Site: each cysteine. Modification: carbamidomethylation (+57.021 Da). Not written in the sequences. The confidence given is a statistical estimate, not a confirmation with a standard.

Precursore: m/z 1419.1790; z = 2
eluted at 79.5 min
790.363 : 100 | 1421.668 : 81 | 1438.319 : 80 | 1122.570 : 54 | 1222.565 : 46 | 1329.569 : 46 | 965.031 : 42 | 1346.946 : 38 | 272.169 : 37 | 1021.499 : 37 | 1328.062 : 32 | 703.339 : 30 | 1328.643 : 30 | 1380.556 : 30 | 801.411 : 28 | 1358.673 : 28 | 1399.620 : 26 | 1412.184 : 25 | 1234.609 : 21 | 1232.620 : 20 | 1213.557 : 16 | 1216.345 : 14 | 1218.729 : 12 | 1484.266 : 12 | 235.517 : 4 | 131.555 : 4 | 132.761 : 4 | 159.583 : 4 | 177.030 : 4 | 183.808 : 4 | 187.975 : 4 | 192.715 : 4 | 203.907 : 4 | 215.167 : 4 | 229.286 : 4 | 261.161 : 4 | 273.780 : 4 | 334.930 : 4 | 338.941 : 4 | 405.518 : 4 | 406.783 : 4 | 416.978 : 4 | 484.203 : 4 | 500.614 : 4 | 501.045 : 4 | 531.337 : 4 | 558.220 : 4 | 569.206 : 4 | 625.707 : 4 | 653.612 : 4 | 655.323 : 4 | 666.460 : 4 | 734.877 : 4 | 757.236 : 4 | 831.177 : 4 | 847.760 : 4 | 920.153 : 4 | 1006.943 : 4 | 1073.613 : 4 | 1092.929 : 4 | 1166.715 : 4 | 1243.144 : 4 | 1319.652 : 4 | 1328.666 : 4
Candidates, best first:
1) TPVVQEFESVELSCIITDSQTSDPR (confidence 85%)
2) something else (confidence 15%)
Elemental formula: C120H193N31O46S
Mass error: -0.1 ppm
Explained intensity: 23%
Bonds covered: 6 of 24
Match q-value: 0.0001
Species: Homo sapiens
Observed mass: 2836.343 Da
Residues the ladder does not order: T1-F7, E8-L12, S13-C14, I15-D18, Q20-D23, P24-R25
Ions assigned:
272.169  y2
703.339  y6
790.363  y7
801.411  b7
1232.620  y11
1358.673  b12

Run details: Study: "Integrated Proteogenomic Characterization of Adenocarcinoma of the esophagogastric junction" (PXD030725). Sample: Homo sapiens. Recorded for this sample: material: esophagogastric junction tissue. Digestion: trypsin. The experiment used autoflex as its mass spectrometer.